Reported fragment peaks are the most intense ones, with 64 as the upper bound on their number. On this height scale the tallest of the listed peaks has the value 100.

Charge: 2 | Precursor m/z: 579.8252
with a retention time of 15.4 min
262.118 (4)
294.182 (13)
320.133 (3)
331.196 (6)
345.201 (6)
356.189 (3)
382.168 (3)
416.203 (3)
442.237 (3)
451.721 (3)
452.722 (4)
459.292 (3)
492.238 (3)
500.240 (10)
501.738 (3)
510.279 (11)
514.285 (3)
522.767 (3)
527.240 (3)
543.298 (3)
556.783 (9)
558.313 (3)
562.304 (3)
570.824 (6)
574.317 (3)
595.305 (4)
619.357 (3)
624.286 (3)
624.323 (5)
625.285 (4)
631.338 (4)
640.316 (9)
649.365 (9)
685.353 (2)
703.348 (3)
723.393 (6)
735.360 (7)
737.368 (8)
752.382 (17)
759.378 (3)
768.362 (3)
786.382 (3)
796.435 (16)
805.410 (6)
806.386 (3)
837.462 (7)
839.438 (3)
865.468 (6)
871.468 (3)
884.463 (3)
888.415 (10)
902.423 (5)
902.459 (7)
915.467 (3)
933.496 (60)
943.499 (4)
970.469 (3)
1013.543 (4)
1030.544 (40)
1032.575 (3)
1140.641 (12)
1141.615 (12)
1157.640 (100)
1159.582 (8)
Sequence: KPHFNQLFK (almost certain)
Modifications: none
Calculated monoisotopic mass: 1157.6346 Da
Error: +1.1 ppm
Share of listed intensity explained: 39%
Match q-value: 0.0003
Protein match: LIM domain and actin-binding protein 1 (Lima1, Q9ERG0)
Position in protein: 437-445
Protein's organism: Mus musculus
Peaks accounted for: y2 = 294.182, b3-H2O = 345.201, b4 = 510.279, prec-H2O^2 = 570.824, int(PHFNQ) = 624.286, b5 = 624.323, y5 = 649.365, b6-NH3 = 735.360, int(PHFNQL) = 737.368, b6 = 752.382, y6 = 796.435, b7 = 865.468, y7 = 933.496, y8 = 1030.544

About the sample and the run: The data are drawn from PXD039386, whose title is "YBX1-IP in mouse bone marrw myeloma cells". This one is from Mus musculus. Conditions of this sample: material: bone marrow myeloma cells; treatment: immunoprecipitation with anti-YBX1 antibody; extract: YBX1 immunoprecipitate, in-gel trypsin digest. Protease for the digest: trypsin. Acquired on Q Exactive HF with CID.